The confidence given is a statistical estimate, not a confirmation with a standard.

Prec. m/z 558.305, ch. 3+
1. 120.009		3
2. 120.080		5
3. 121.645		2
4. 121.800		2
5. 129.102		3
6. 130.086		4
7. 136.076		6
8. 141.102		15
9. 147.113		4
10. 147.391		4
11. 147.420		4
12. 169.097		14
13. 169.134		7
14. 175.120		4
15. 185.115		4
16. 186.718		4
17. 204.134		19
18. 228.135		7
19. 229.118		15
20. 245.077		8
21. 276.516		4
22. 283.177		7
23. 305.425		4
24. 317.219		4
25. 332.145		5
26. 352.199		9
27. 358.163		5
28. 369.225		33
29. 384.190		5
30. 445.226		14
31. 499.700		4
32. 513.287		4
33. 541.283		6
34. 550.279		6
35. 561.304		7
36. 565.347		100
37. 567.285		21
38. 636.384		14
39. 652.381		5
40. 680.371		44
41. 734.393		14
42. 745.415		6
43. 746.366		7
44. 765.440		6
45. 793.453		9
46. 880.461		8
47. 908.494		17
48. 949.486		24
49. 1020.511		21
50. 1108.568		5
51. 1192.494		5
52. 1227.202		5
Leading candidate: HLGTTGILDEAPVPPR
Confidence: high
Modifications: none
Matched intensity: 61%
Backbone bonds with an ion: 8 of 15
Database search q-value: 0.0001
Protein: Pleckstrin homology domain-containing family J member 1 (LOC113497023, A0A7E5VVV1)
Taxon: Trichoplusia ni
Measured neutral mass: 1671.893 Da
Residues whose order the peaks leave open: H1-G6, P12-V13
Interpreted peaks: 141.102 is internal AP-CO; 169.097 is internal AP; 175.120 is y1; 185.115 is y3++; 229.118 is internal LD; 245.077 is internal DE; 283.177 is y5++; 352.199 is y3-NH3; 358.163 is internal LDE; 369.225 is y3; 565.347 is y5; 567.285 is b6; 636.384 is y6; 652.381 is a7; 680.371 is b7; 765.440 is y7; 793.453 is b8; 880.461 is y8; 908.494 is b9; 1108.568 is b11

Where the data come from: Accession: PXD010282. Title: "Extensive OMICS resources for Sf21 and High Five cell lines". The study covers Spodoptera frugiperda and Trichoplusia ni. Sample details: strain: High Five; material: cells; extract: tryptic peptides, high pH reversed-phase prefractionated; method: MaxQuant Andromeda peak list, HCD FTMS. The protease used was trypsin. Where isotope peaks gave a fragment's charge, it was converted to its singly charged m/z.